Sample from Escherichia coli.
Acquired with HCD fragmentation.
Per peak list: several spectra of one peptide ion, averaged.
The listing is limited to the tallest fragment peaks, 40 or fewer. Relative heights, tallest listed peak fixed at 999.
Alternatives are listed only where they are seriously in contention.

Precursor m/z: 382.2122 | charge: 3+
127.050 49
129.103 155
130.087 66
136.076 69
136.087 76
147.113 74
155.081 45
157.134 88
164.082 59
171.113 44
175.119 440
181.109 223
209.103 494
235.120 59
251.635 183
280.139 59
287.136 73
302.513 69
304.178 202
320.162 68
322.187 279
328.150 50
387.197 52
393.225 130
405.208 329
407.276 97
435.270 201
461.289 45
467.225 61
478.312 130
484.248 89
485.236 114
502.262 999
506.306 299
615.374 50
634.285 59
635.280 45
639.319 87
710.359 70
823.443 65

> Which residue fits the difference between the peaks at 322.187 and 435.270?
Observed difference: 113.083. Matching residue: leucine or isoleucine (L/I). Residue mass: 113.084.

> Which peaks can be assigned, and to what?
175.119,y1
181.109,a2
209.103,b2
235.120,internal-HP
251.635,y4++
287.136,y2-NH3
304.178,b3-H2O
320.162,y5++
322.187,b3
328.150,internal-PTE
387.197,y3-H2O
405.208,y3
407.276,a4
435.270,b4
478.312,a5
484.248,y4-H2O
485.236,y4-NH3
502.262,y4
506.306,b5
639.319,y5
710.359,y6
823.443,y7

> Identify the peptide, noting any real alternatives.
HALLAHPTER (firm)

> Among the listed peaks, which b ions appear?
b2, b3, b4 and b5.